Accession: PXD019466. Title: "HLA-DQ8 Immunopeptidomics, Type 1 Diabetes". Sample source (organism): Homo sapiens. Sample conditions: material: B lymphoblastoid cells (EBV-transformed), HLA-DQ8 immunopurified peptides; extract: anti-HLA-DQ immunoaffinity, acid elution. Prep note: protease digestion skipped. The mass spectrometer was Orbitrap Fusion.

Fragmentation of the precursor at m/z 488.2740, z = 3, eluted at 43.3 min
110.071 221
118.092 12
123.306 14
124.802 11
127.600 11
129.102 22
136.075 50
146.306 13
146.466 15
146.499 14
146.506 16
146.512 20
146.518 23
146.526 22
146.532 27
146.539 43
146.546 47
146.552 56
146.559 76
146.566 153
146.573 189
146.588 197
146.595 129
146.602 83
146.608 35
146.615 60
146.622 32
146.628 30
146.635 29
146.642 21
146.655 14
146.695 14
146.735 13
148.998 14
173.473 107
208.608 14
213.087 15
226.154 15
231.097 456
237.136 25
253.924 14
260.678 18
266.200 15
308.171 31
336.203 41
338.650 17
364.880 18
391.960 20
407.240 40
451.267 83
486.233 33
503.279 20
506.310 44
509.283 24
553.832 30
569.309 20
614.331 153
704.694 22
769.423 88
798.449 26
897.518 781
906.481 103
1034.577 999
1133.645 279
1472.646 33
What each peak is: y2 +PD (231.10), b2 +KP (226.15), b4 +PQ (451.27), b5 +Y (614.33), b7 +IA (798.45), b8 +V (897.52), b9 +H (1034.58), b10 +V (1133.65), y2-H2O (213.09), b9-NH3^2 (509.28), int(VH) (237.14), int(AVH) (308.17), int(VHV) (336.20), int(AVHV) (407.24), int(PPQY) (486.23), imm. H (110.07), imm. Y (136.08)
Matches: {"KPPQYIAVHVVPD": "99%"}
PTMs: none; Elemental formula: C69H107N17O18; Precursor error: +1.5 ppm; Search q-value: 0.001; Protein match: Macrophage migration inhibitory factor (MIF, P14174); Observed mass: 1461.800 Da